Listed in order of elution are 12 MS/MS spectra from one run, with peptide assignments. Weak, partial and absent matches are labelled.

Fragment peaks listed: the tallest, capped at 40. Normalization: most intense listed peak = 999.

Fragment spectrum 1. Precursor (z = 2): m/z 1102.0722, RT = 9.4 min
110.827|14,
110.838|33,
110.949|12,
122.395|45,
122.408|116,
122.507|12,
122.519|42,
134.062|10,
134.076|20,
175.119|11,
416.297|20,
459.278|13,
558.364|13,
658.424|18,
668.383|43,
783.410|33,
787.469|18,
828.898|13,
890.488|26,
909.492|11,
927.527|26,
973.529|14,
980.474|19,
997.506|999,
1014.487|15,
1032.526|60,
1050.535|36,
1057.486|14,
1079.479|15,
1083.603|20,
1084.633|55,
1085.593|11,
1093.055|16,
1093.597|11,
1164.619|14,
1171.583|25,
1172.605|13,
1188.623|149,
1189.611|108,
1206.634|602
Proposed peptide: unknown

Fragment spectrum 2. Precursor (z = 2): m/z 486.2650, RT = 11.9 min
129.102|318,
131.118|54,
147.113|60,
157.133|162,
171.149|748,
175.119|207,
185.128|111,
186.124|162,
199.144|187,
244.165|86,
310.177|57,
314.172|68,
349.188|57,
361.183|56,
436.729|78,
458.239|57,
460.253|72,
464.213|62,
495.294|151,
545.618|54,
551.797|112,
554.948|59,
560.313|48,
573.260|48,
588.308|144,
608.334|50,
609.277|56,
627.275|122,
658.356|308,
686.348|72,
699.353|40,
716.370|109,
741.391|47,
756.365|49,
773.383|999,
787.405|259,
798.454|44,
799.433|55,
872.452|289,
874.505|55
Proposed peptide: VVDYGKYK
How sure: 0.95
Theoretical neutral mass: 970.5124 Da
Intensity explained: 61%
Bond coverage: 6 of 7
Protein match: Translation initiation factor IF-3 (infC, B2UMJ5)
Interpreted peaks:
147.113  y1
310.177  y2
495.294  y4
658.356  y5
773.383  y6
872.452  y7
436.729  y7++
199.144  b2
314.172  b3
129.102  y1-H2O
171.149  a2
186.124  internal GK
349.188  internal YGK
464.213  internal DYGK

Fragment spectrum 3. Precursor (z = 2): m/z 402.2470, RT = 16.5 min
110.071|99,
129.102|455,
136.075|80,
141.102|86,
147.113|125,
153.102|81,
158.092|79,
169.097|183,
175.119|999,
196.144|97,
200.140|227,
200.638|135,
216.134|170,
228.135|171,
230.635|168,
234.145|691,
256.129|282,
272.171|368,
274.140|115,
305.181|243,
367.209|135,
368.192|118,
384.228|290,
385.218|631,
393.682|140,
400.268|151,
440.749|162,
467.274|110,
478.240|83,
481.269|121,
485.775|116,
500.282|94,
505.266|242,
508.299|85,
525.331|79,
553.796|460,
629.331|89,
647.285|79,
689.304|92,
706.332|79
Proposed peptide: no reliable match

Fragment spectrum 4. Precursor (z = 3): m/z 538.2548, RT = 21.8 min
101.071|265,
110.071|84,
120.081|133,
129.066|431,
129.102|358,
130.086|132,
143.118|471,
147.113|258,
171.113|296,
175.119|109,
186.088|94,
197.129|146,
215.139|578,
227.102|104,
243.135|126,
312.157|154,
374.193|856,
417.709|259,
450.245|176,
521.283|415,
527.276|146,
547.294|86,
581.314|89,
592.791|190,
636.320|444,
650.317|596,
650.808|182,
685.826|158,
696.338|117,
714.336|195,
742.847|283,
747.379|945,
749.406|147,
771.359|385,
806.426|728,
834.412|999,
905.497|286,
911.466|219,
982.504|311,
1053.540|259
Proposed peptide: QCQEAARAFGEFQK
How sure: 0.70
Interpreted peaks:
147.113  y1
982.504  y8
1053.540  y9
527.276  y9++
742.847  y13++
129.102  y1-H2O
130.086  y1-NH3
101.071  a1
120.081  Imm-F
Probably mixed in: EISPEAFQR [z=2] - y1 175.119, y3 450.245, y4 521.283, y5 650.317, y6 747.379

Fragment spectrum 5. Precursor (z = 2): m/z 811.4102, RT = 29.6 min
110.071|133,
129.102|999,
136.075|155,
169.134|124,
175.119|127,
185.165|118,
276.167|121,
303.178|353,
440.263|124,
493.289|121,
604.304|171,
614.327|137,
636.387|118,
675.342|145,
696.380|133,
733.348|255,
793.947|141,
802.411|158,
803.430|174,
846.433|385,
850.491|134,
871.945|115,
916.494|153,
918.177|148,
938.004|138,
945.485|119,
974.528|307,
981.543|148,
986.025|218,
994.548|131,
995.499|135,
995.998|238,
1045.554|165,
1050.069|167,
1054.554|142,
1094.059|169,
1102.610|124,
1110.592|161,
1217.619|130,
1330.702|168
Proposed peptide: unassigned
Part of the spectrum fits: IVGATRTPEEYLKKLEAAGETR [z=3] - y1 175.119, y2 276.167, y6 604.304, y7 733.348, y8 846.433, y9 974.528, b10 1054.554, b11 1217.619, b12 1330.702

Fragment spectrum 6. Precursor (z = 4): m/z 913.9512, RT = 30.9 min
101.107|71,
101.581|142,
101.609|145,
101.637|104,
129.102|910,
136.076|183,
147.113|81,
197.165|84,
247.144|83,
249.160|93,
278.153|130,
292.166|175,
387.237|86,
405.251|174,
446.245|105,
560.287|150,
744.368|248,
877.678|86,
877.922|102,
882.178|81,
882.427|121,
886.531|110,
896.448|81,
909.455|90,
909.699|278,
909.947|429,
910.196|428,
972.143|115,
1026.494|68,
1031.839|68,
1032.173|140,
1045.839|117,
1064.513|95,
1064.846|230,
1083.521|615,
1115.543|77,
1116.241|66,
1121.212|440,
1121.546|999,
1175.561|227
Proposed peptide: no reliable match

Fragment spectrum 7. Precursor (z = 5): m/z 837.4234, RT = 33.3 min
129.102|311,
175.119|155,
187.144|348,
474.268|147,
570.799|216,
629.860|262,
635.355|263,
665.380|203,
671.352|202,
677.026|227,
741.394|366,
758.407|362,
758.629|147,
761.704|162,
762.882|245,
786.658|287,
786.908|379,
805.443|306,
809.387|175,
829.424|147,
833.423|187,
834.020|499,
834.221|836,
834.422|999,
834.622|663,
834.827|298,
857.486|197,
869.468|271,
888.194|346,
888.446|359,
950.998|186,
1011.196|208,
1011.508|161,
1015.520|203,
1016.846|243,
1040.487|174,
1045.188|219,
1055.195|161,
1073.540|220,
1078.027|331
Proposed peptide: unassigned

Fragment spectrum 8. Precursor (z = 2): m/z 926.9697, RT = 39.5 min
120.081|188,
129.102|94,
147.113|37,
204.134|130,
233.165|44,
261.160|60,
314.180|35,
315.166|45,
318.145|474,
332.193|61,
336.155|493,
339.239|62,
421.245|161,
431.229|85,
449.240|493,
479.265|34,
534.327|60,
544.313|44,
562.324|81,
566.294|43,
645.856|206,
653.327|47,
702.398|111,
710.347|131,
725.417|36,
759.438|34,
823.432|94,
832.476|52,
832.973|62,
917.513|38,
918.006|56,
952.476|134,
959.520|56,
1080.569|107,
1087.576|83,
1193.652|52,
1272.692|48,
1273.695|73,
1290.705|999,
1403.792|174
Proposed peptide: unidentified
Part of the spectrum fits: STFILPLKELGSSFQGK [z=2] - y1 147.113, y2 204.134, y3 332.193, b3 336.155, b4 449.240, b5 562.324, y5 566.294, y6 653.327, y7 710.347, y8 823.432, y9 952.476, y10 1080.569, y11 1193.652, y12 1290.705, y13 1403.792

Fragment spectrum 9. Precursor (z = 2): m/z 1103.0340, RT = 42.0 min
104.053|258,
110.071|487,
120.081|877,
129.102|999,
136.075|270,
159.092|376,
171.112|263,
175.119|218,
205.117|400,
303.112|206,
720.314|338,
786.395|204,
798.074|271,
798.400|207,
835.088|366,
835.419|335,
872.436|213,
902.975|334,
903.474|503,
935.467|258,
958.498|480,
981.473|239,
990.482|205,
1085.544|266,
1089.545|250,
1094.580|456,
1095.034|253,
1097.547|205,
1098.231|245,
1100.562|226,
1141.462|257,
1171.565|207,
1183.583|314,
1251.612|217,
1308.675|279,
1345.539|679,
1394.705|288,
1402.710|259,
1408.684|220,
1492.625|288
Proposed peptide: no reliable match

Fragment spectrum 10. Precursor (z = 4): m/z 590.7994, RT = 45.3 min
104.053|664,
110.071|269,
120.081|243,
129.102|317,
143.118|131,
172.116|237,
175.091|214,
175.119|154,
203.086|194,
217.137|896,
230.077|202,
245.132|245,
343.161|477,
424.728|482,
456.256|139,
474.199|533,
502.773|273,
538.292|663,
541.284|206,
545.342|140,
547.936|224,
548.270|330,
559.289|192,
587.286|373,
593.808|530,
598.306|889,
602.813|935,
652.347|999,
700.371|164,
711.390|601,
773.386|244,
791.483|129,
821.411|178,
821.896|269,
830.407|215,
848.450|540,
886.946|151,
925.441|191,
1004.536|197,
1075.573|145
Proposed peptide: unassigned

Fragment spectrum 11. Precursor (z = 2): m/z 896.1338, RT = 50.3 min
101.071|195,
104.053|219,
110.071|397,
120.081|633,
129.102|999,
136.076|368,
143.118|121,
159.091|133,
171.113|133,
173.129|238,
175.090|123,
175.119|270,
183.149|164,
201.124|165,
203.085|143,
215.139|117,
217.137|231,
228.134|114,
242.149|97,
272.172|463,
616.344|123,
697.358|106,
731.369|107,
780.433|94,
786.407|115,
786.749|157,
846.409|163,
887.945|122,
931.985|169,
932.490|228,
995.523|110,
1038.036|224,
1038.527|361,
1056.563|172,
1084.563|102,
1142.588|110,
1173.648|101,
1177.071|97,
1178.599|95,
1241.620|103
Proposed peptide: no peptide assigned

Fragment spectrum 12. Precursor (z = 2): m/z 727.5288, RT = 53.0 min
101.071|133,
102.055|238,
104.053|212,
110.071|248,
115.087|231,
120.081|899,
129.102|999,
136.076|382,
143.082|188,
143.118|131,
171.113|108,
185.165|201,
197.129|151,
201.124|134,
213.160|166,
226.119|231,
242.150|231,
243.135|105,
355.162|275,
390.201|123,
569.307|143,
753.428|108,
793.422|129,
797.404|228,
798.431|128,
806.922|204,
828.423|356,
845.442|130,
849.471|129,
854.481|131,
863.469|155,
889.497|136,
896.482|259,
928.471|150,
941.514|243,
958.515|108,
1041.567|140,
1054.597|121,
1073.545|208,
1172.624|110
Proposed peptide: unknown
Part of the spectrum fits: IVDPVSGEVIVDINDLINEK [z=3] - b2 213.160, y3 390.201, b8 797.404, y7 845.442, y8 958.515, y9 1073.545

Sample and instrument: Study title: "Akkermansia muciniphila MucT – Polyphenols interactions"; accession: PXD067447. The biological source of the sample is Akkermansia muciniphila ATCC BAA-835. Experimental condition: strain: MucT (ATCC BAA-835); material: cells; medium: basal medium; treatment: vehicle control; time: 21 h. enzyme=trypsin. Instrument used: Orbitrap Exploris 480. Fragmentation used: HCD.